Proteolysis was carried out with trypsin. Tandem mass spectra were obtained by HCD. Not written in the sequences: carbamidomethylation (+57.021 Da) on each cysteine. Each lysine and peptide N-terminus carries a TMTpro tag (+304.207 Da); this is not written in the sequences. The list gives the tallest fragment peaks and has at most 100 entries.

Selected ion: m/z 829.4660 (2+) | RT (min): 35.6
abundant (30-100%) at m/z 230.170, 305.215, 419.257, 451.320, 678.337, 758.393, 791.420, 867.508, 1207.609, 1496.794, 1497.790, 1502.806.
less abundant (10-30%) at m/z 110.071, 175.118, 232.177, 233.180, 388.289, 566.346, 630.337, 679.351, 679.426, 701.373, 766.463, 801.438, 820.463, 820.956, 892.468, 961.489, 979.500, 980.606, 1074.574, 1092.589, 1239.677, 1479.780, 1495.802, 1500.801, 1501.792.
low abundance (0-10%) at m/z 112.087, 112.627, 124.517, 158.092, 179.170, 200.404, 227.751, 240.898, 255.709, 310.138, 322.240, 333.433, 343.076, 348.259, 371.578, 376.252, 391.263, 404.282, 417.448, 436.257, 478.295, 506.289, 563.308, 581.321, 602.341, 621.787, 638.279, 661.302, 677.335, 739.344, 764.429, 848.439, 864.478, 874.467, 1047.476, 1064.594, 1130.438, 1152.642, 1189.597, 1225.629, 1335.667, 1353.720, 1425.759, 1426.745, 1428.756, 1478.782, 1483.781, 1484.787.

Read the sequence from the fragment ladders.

The precursor has m/z 829.4660 and charge 2+, which gives a neutral mass of 1656.917 Da.

y-ion ladder, read starting at the C-terminus, from H2O plus a proton (19.018):
y1 451.320: +432.302 = K(+304.21)
y2 566.346: +115.026 = D
y3 679.426: +113.080 = L/I
y4 766.463: +87.037 = S
y5 867.508: +101.045 = T
y? 1152.642: +285.134 = possibly E + R, or V + W (order not shown)
y? 1239.677: +87.035 = S
Final y -> MH+: 418.25 = N with the terminal +304.21

b ladder (N-terminus first), start = proton (1.007):
b1 419.257: +418.250 = N with the terminal +304.21
b2 506.289: +87.032 = S
b3 563.308: +57.019 = G
b4 678.337: +115.029 = D
b5 791.420: +113.083 = L/I
b6 892.468: +101.048 = T
b7 979.500: +87.032 = S
b8 1092.589: +113.089 = L/I
b9 1207.609: +115.020 = D
Subtracting water and the last b ion from MH+: 432.31 = K(+304.21)

The matching sequence is NSGDITSLDK, which has a calculated mass of 1656.918 Da. The steps do not tell L from I, so the letters chosen there are not shown by the ladders.

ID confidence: near certain
Matched peaks: y1 at 451.320, y2 at 566.346, y3 at 679.426, y4 at 766.463, y5 at 867.508, y8 at 1152.642, y9 at 1239.677, b1 at 419.257, b2 at 506.289, b3 at 563.308, b4 at 678.337, b5 at 791.420, b6 at 892.468, b7 at 979.500, b8 at 1092.589, b9 at 1207.609, b7-H2O at 961.489, b8-H2O at 1074.574, b9-H2O at 1189.597, a1 at 391.263, a2 at 478.295, a6 at 864.478, a8 at 1064.594, p-H2O²⁺ at 820.463, p-NH3²⁺ at 820.956, tag ion at 305.215